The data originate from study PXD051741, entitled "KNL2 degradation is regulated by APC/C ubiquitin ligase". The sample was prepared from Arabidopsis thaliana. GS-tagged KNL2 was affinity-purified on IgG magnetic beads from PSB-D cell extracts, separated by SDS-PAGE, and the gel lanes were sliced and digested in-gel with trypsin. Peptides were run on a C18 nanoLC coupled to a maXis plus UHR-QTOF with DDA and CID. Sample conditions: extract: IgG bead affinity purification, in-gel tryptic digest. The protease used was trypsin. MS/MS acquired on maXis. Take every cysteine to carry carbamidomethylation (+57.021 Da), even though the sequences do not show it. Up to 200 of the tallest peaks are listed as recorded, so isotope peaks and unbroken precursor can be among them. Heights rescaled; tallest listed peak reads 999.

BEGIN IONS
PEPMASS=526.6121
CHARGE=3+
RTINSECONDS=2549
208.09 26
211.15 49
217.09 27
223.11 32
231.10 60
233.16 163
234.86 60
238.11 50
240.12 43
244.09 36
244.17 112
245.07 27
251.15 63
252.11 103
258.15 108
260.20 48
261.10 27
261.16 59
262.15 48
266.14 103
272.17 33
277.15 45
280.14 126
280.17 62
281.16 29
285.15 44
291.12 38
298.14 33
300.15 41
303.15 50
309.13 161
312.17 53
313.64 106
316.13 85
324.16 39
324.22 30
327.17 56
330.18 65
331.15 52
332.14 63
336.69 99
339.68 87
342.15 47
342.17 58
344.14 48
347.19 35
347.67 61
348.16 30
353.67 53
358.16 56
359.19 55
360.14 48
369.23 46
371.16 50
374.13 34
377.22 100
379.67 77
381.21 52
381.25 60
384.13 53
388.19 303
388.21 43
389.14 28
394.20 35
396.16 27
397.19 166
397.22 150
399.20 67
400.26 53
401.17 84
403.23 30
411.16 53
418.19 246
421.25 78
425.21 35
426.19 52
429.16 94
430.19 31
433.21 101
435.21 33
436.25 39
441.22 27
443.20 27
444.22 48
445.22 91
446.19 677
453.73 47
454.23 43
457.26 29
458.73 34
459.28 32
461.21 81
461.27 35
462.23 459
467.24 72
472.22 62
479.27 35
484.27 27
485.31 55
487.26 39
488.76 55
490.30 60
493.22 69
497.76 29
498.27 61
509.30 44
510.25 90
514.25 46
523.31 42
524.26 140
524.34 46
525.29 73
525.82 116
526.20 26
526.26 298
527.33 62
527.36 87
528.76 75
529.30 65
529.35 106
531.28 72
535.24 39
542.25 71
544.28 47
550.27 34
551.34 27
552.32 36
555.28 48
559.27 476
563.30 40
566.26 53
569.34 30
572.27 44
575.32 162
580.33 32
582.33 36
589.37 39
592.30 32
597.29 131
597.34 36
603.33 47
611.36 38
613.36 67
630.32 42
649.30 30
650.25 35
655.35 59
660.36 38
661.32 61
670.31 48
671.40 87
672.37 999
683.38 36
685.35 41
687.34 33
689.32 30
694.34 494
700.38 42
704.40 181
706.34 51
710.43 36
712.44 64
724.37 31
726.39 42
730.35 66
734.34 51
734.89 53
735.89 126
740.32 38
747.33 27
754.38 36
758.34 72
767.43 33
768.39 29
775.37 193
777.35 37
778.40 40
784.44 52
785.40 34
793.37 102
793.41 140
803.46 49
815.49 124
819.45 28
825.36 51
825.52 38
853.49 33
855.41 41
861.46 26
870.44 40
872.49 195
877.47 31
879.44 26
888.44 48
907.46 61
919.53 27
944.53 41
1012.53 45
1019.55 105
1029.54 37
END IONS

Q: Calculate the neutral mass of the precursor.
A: Result 1576.814 Da; calc: (m/z − 1.00728) × 3.

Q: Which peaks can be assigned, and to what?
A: 211.15 (int. LP), 223.11 (y3-NH3++), 233.16 (int. LF-CO), 251.15 (int. HL), 252.11 (b2), 258.15 (y2-H2O), 261.16 (int. LF), 280.14 (b5++), 309.13 (b3), 316.13 (int. WE), 336.69 (y5++), 353.67 (b6++), 388.19 (b7-H2O++), 397.19 (b7++), 397.22 (int. PLW), 418.19 (a4), 429.16 (b4-NH3), 445.22 (b8-NH3++), 446.19 (b4), 453.73 (b8++), 454.23 (b8++ iso1), 461.27 (int. LFSL), 462.23 (y3), 526.26 (int. PLWE), 531.28 (a5), 542.25 (b5-NH3), 559.27 (b5), 575.32 (y4), 672.37 (y5), 689.32 (b6-NH3), 706.34 (b6), 775.37 (b7-H2O), 793.37 (b7), 872.49 (y7), 888.44 (b8-H2O), 1019.55 (y8)

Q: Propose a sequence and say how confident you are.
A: NHGHLFSLPLWEK (confidence 99%)

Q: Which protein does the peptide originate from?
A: Brefeldin A-inhibited guanine nucleotide-exchange protein 2 (BIG2, Q9LZX8), residues 1379 to 1391 (not unique: other genes encoding it, 4).

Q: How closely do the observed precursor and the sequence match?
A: Error in ppm: -0.4 (calculated m/z 526.6123).